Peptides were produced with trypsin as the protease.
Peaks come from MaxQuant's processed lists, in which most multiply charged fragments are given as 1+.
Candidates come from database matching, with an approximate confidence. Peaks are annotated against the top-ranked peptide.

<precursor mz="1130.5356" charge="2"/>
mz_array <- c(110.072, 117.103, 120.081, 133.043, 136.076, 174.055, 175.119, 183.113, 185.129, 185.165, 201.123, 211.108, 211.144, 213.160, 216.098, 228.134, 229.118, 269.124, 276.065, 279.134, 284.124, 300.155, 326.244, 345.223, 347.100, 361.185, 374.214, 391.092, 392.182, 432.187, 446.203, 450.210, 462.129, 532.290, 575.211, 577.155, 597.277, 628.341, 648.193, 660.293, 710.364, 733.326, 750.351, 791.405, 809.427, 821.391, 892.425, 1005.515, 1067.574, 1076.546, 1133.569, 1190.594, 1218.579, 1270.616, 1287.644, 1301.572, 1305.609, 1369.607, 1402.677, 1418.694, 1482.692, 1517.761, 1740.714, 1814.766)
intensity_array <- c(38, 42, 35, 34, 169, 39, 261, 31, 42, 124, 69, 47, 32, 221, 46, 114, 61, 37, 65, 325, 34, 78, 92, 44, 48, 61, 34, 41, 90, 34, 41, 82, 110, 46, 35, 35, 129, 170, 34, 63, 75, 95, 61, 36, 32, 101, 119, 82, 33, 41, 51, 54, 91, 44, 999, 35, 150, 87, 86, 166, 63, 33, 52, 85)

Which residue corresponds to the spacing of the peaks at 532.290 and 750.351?
The gap comes to 218.061. The residue that fits is tryptophan (W) with dioxidation, residue mass 218.069.

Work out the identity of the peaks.
  175.12 y1
  374.21 y3
  532.29 y5
  750.35 y6
  821.39 y7
  892.43 y8
  1005.52 y9
  1076.55 y10
  1133.57 y11
  1190.59 y12
  1287.64 y13
  1402.68 y14
  213.16 b2
  326.24 b3
  733.33 y6-NH3
  1270.62 y13-NH3
  185.17 a2
  185.13 LA internal
  276.07 DC(cam) internal
  284.12 ADP internal
  300.16 LAD internal
  347.10 ADC(cam) internal
  391.09 DC(cam)D internal
  462.13 ADC(cam)D internal
  133.04 Imm-C(cam)

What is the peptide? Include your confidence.
LVLADC(cam)DADPGGALAAW(diox)SAAQR (fairly high, 90%)